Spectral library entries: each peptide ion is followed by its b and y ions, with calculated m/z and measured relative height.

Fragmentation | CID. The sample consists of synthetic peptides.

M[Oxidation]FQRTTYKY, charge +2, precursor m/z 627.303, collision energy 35
295.111;3 "b2"
310.176;18 "y2"
423.170;3 "b3"
473.239;9 "y3"
480.251;2 "y7^2+"
536.766;16 "b8^2+"
553.785;2 "y8^2+"
574.287;4 "y4"
579.271;7 "b4"
675.335;2 "y5"
680.318;6 "b5"
781.366;35 "b6"
831.436;4 "y6"
944.429;100 "b7"
959.495;2 "y7"
1072.524;4 "b8"

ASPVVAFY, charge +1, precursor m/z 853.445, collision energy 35
329.150;3 "y2"
355.198;4 "b4"
454.266;16 "b5"
499.255;6 "y4"
525.303;34 "b6"
672.372;100 "b7"
695.376;36 "y6"

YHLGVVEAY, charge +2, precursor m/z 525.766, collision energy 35
182.081;43 "y1"
253.118;27 "y2"
301.130;4 "b2"
382.161;11 "y3"
399.711;3 "b7^2+"
414.214;2 "b3"
435.229;43 "b8^2+"
481.229;21 "y4"
570.303;31 "b5"
637.319;1 "y6"
669.372;38 "b6"
750.403;4 "y7"
798.414;50 "b7"
869.452;100 "b8"

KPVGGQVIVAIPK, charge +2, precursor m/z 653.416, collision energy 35
226.155;12 "b2"
244.166;45 "y2"
357.250;6 "y3"
428.287;3 "y4"
439.777;3 "b9^2+"
475.295;6 "b10^2+"
527.355;3 "y5"
531.837;3 "b11^2+"
567.325;9 "b6"
580.364;12 "b12^2+"
589.369;58 "y12^2+"
640.439;27 "y6"
739.508;6 "y7"
779.477;21 "b8"
867.566;3 "y8"
878.546;12 "b9"
924.588;6 "y9"
949.583;21 "b10"
981.609;15 "y10"
1062.667;100 "b11"
1080.678;12 "y11"
1159.720;6 "b12"
1177.730;9 "y12"

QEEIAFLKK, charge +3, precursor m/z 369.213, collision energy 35
147.113;4 "y1"
194.650;8 "y3^2+"
268.184;31 "y4^2+"
275.208;8 "y2"
303.702;100 "y5^2+"
360.244;54 "y6^2+"
388.292;19 "y3"
424.766;46 "y7^2+"
480.263;12 "b8^2+"
489.287;8 "y8^2+"
500.235;4 "b4"
535.360;31 "y4"
606.397;4 "y5"

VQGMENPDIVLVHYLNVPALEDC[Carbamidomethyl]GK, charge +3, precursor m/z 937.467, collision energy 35
545.239;1 "b5"
659.282;2 "b6"
758.367;4 "y13^2+"
798.398;2 "b14^2+"
854.940;2 "b15^2+"
864.443;3 "y15^2+"
889.408;15 "y8"
911.961;2 "b16^2+"
913.977;3 "y16^2+"
961.496;3 "b17^2+"
970.519;2 "y17^2+"
988.477;2 "y9"
1076.559;28 "y19^2+"
1083.514;1 "b10"
1102.520;4 "y10"
1133.580;17 "y20^2+"
1198.102;20 "y21^2+"
1215.604;3 "y11"
1263.622;7 "y22^2+"
1292.133;100 "y23^2+"
1378.667;2 "y12"
1515.726;2 "y13"